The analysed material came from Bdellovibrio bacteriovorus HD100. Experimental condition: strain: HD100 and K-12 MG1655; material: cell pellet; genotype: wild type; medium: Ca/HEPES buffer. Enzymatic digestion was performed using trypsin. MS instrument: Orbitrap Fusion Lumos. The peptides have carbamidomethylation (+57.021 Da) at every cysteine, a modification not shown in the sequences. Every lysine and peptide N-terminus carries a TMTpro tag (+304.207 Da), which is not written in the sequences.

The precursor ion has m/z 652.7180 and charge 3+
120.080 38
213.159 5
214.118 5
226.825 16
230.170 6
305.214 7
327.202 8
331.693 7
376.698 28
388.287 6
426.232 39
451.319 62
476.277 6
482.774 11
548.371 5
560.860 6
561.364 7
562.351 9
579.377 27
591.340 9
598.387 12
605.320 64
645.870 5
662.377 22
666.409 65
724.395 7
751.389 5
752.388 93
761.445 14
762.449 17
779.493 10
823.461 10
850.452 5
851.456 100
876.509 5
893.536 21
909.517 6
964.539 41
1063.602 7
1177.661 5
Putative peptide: GNEFVLVNLSQK
How sure: confident, 99%
Alternatives: none close
Error: -0.8 ppm
Order taken from the database: G1-N2
Identified fragments:
120.080 38 F immonium
213.159 5 int VL
214.118 5 int VN
226.825 16 ?
230.170 6 ?
305.214 7 whole tag
327.202 8 int LVN
331.693 7 ?
376.698 28 ?
388.287 6 ?
426.232 39 ?
451.319 62 y1
476.277 6 b2
482.774 11 ?
548.371 5 ?
560.860 6 ?
561.364 7 y2-18
562.351 9 y2-17
579.377 27 y2
591.340 9 ?
598.387 12 ?
605.320 64 b3
645.870 5 ?
662.377 22 ?
666.409 65 y3
724.395 7 a4
751.389 5 ?
752.388 93 b4
761.445 14 ?
762.449 17 ?
779.493 10 y4
823.461 10 a5
850.452 5 ?
851.456 100 b5
876.509 5 y5-17
893.536 21 y5
909.517 6 ?
964.539 41 b6
1063.602 7 b7
1177.661 5 b8